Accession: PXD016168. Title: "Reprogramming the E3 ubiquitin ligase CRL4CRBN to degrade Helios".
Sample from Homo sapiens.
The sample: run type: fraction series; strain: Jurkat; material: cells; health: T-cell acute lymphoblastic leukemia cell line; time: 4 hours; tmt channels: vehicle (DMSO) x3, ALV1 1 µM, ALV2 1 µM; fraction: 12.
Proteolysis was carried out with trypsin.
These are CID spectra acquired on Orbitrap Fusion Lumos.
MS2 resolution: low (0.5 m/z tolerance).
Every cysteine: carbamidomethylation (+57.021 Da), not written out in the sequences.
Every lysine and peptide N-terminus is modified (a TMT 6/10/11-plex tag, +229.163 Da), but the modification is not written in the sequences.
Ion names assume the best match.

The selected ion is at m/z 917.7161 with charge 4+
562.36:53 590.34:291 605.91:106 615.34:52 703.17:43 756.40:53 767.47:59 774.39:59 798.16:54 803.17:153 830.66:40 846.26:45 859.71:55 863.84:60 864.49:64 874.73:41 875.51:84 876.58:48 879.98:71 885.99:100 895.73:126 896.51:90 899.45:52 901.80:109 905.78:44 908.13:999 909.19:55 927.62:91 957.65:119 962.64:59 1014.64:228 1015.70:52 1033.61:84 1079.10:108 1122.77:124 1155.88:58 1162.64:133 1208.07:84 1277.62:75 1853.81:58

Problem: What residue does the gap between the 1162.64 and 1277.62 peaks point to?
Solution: It works out to 114.98, which fits aspartate (D) (residue mass 115.03).

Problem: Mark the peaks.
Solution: 830.66: y_3 | 703.17: y_8^2+ | 767.47: y_9^2+ | 803.17: y_10^2+ | 859.71: y_11^2+ | 908.13: y_12^2+ | 957.65: y_13^2+ | 1014.64: y_14^2+ | 1079.10: y_15^2+ | 1122.77: y_16^2+ | 590.34: b_3 | 774.39: b_5 | 875.51: b_6 | 962.64: b_7 | 1033.61: b_8 | 1162.64: b_9 | 1277.62: b_10 | 1853.81: b_15 | 927.62: b_15^2+ | 562.36: a_3 | 876.58: b_6 13C

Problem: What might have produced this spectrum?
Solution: TCVPSTSAEDM[Oxidation]SENVPIAEDTTEQPKK 99%

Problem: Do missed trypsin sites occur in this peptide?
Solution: 1 in total, after K26.

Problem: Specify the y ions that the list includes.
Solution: y3, y8, y9, y10, y11, y12, y13, y14, y15 and y16.